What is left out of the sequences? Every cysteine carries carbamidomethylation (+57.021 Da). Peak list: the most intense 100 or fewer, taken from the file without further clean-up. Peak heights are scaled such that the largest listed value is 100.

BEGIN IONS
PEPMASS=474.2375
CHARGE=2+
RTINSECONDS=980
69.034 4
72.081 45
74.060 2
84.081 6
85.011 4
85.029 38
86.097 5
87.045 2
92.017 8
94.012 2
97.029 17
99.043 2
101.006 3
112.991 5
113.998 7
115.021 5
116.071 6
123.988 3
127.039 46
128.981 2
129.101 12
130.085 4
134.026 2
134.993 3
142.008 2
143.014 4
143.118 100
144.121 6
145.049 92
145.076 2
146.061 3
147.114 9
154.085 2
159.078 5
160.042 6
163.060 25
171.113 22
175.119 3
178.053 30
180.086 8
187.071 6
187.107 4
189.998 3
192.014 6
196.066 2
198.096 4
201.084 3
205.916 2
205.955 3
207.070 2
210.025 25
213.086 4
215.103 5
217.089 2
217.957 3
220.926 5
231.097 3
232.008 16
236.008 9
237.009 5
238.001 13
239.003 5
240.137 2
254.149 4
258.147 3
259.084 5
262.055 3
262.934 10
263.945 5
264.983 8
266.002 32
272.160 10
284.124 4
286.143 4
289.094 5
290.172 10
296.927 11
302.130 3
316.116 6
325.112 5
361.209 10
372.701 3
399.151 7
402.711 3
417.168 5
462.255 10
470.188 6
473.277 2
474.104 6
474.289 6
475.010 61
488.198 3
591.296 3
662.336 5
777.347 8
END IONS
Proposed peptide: AVDAETAE(me)K 75% or other 25%
Neutral mass: 946.460 Da
Fragment matches: 147.114: y1; 290.172: y2; 361.209: y3; 462.255: y4; 591.296: y5; 662.336: y6; 171.113: b2; 286.143: b3; 129.101: y1-H2O; 130.085: y1-NH3; 272.160: y2-H2O; 143.118: a2; 258.147: a3; 316.116: internal-DAE; 72.081: immonium V; 74.060: immonium T; 84.081: immonium K-NH3; 144.121: a2 M+1

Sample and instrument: Source species: Mus musculus. Recorded for this sample: material: cerebral cortex; genotype: Cre control; sex: male; time: 3 months of age; extract: anti-14-3-3θ immunoprecipitation. The digesting enzyme was trypsin. How were the spectra acquired? On LTQ Orbitrap Velos, using HCD.